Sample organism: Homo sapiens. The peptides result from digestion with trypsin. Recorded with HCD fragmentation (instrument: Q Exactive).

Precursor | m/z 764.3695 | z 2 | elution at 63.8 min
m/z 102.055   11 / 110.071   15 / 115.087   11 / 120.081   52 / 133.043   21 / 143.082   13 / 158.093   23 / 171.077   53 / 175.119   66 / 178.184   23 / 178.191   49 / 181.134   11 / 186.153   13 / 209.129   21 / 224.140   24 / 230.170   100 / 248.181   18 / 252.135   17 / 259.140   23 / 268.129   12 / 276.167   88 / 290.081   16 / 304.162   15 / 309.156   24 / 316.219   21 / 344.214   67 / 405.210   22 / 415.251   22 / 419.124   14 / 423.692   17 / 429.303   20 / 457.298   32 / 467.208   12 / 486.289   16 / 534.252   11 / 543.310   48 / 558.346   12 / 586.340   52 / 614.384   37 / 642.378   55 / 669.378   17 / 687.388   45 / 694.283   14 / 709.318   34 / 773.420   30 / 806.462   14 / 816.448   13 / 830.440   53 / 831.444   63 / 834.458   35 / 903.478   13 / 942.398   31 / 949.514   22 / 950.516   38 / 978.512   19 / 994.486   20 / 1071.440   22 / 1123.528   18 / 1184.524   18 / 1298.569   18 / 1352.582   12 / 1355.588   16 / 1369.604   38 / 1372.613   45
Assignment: (+229.16)-NLETFC(+57.02)EETR
Conf.: 99%
Modified residues: a TMT 6/10/11-plex tag on the N-terminus and carbamidomethylation on C6
Formula: C61[13C]4H103N16[15N]O23S
Monoisotopic mass: 1526.7238 Da
Matched intensity: 48%
Bond coverage: 9 of 9
Protein: Leucine--tRNA ligase, cytoplasmic (LARS1, Q9P2J5)
Location: 549-558
Neutral mass: 1526.724 Da
Order not shown by the fragments: none
What each peak is: whole tag = 230.170; y2 = 276.167; b1 = 344.214; y1 = 175.119; b3 = 586.340; immonium F = 120.081; b4 = 687.388; b5 = 834.458; b2 = 457.298; y7 = 942.398; y2-NH3 = 259.140; y1-NH3 = 158.093; y3 = 405.210; y8 = 1071.440; immonium C(cam) = 133.043; a1 = 316.219; a2 = 429.303; b6 = 994.486; y9 = 1184.524; b7 = 1123.528; b4-H2O = 669.378; y5 = 694.283; C(+57.02)EE internal = 419.124; a5 = 806.462; b5-H2O = 816.448; a3 = 558.346; immonium E = 102.055; y4 = 534.252